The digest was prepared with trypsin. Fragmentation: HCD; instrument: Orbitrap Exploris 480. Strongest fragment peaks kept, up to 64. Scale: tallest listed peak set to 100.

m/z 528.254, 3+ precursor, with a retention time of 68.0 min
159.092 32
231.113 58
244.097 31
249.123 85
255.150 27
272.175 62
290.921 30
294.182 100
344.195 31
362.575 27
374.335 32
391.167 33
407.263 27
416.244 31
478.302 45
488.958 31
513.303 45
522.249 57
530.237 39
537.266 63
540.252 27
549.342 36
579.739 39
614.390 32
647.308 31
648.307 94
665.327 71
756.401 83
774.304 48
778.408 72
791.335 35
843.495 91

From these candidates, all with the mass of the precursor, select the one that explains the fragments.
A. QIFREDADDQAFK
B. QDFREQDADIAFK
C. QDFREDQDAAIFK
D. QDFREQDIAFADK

Option C. Counting the matched b and y ions gives 1 for A, 4 for B, 7 for C and 2 for D.

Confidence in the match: near certain, 99%
Fragment ions:
244.10: b2
294.18: y2
391.17: b3
407.26: y3
478.30: y4
522.25: precursor-H2O³⁺
530.24: b4-NH3
549.34: y5
579.74: b10-H2O²⁺
774.30: b6-NH3
791.34: b6